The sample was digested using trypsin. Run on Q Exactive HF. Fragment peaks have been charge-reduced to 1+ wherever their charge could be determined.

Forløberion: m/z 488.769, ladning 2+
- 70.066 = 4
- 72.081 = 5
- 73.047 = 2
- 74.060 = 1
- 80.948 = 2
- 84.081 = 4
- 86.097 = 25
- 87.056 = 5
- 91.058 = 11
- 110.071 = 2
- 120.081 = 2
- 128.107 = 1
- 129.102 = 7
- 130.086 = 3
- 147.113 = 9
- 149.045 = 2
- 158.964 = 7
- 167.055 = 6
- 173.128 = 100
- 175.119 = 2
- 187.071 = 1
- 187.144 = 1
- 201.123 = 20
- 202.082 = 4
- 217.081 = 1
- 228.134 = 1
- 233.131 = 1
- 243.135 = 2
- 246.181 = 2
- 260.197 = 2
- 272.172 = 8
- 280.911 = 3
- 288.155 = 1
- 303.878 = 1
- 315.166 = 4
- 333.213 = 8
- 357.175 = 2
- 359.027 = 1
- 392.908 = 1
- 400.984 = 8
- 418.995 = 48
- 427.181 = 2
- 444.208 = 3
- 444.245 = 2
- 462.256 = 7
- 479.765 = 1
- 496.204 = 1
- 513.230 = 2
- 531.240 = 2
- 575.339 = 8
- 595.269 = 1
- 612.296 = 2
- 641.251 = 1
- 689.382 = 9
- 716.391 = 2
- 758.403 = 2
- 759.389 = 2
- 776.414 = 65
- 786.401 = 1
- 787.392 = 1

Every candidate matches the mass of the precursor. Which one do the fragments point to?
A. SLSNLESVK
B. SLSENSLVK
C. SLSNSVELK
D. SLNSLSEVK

Chosen: A (SLSNLESVK).

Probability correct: 0.99
Fragment assignments:
  147.113 y1
  246.181 y2
  333.213 y3
  462.256 y4
  575.339 y5
  689.382 y6
  776.414 y7
  201.123 b2
  288.155 b3
  129.102 y1-18
  130.086 y1-17
  444.245 y4-18
  758.403 y7-18
  759.389 y7-17
  173.128 a2
  479.765 p-18(2+)
  202.082 int. SN
  217.081 int. ES
  228.134 int. NL
  243.135 int. LE
  315.166 int. LSN
  357.175 int. NLE
  444.208 int. SNLE
  72.081 immonium V
  84.081 immonium K-17
  86.097 immonium L/I
  87.056 immonium N